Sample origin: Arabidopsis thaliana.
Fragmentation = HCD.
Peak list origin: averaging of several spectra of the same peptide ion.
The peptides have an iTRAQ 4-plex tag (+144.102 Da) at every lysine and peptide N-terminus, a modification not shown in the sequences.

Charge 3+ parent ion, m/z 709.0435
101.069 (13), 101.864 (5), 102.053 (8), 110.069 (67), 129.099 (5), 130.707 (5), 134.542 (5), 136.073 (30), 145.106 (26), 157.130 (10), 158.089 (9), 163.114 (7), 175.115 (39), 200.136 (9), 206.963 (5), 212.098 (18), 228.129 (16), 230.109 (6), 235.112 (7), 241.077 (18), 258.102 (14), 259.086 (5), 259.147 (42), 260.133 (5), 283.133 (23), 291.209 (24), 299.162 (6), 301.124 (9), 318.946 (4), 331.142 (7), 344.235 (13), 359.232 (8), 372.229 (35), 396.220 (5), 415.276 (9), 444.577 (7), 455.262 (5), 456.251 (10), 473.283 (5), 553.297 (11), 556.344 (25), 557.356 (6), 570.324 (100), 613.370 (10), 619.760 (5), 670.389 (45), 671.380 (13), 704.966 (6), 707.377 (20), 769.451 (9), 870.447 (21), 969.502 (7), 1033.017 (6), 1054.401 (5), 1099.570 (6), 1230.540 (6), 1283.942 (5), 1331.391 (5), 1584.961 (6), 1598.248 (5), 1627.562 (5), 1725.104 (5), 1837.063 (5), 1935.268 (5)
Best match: NIAIGGVQ(deam)EEVYHPNALR
Posterior probability: 99%
Chemical formula: C91[13C]3H149N26[15N]O29; Matched intensity: 76%; From protein: Aquaporin TIP1-2 (TIP1-2, Q41963); Protein positions: 5-22; Protein's organism: Arabidopsis thaliana
What each peak is: 102.053 = imm. E | 110.069 = imm. H | 136.073 = imm. Y | 145.106 = intact tag | 158.089 = y1-NH3 | 175.115 = y1 | 212.098 = PN internal | 228.129 = IGG internal | 235.112 = HP internal | 241.077 = Q(deam)E-H2O internal | 259.086 = Q(deam)E internal | 259.147 = b1 | 283.133 = PNA internal | 299.162 = NAL internal | 301.124 = YH internal | 344.235 = a2 | 359.232 = y3 | 372.229 = b2 | 396.220 = PNAL internal | 415.276 = a3 | 455.262 = y4-H2O | 456.251 = y4-NH3 | 473.283 = y4 | 553.297 = y5-NH3 | 556.344 = b4 | 557.356 = b4 13C | 570.324 = y5 | 613.370 = b5 | 670.389 = b6 | 707.377 = y6 | 769.451 = b7 | 870.447 = y7 | 969.502 = y8